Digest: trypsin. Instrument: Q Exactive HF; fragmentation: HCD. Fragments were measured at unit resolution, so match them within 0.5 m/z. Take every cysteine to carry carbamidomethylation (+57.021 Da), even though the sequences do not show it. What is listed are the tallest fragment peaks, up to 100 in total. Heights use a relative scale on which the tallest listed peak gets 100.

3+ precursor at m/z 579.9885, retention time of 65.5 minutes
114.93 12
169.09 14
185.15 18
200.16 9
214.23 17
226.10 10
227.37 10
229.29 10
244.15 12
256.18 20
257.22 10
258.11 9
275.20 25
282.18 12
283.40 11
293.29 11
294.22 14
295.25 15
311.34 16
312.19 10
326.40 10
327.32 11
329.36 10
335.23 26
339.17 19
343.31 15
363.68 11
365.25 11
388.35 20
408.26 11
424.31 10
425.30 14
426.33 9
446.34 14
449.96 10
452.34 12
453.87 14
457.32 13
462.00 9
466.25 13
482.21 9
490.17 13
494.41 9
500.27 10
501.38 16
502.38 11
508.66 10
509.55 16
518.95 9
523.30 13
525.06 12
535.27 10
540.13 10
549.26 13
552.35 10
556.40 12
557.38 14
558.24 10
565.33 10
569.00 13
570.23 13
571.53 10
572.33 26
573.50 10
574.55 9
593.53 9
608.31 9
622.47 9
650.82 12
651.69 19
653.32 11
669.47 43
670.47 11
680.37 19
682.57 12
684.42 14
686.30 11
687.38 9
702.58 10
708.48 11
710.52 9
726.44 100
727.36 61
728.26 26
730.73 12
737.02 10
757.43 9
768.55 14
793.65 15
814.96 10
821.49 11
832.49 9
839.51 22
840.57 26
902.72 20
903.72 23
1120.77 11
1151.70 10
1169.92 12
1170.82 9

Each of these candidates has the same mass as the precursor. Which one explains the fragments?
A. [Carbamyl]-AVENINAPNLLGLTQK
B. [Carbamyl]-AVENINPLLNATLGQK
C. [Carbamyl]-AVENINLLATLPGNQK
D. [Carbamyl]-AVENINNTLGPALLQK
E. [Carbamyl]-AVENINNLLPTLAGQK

D = [Carbamyl]-AVENINNTLGPALLQK. Ion matches (b and y): 7 for A, 7 for B, 9 for C, 15 for D and 7 for E.

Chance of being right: 0.90
Explained peaks:
726.44: y7
727.36: y7 M+1
669.47: y6
572.33: y5
275.20: y2
839.51: y8
388.35: y3
214.23: b2
501.38: y4
343.31: b3
684.42: b6
457.32: b4
708.48: y7-H2O
670.47: y6 M+1
552.35: b5-H2O
573.50: y5 M+1
535.27: b10++